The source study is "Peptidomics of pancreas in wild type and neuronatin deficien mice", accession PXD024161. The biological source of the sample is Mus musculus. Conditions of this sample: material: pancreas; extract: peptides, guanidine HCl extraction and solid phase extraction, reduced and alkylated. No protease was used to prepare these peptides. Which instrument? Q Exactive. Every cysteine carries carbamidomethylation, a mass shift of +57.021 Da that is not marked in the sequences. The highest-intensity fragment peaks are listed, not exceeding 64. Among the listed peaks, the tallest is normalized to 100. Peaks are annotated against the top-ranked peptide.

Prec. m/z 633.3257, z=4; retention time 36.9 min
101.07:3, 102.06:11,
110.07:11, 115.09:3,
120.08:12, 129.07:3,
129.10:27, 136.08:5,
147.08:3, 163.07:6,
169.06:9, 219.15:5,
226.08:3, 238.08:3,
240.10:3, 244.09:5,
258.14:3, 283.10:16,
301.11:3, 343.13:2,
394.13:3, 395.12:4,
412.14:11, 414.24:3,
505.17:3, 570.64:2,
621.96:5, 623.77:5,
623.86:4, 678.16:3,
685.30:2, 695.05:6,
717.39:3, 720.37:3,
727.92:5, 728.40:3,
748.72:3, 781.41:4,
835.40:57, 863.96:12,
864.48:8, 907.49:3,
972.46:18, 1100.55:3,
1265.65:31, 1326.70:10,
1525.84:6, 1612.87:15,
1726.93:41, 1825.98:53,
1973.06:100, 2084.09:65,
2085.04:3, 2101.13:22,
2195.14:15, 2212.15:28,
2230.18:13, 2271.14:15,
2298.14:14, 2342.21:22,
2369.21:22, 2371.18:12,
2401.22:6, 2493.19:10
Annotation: 835.40 (y7) | 972.46 (y8 +H) | 1100.55 (y9 +K) | 1326.70 (y11 +II) | 727.92 (y12++ +K) | 1525.84 (y13 +A) | 1612.87 (y14 +S) | 1726.93 (y15 +N) | 863.96 (y15++) | 1825.98 (y16 +V) | 1973.06 (y17 +F) | 2101.13 (y18 +Q) | 2230.18 (y19 +E) | 2401.22 (y21 +GN) | 301.11 (b3 +EGN) | 2084.09 (y18-NH3) | 2212.15 (y19-H2O) | 169.06 (b2-H2O) | 283.10 (b3-H2O) | 412.14 (b4-H2O) | 102.06 (a1) | 226.08 (internal-NE-H2O) | 244.09 (internal-NE) | 101.07 (immonium Q) | 110.07 (immonium H) | 120.08 (immonium F)
Best candidate: EGNEQFVNSAKIIKHPNFNSRT (99%)
Modified residues: none
Chemical formula: C110H172N34O35
Cleavages seen: 13 of 21
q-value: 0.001
Precursor neutral mass: 2529.274 Da
Order taken from the database: G2-N3, P16-T22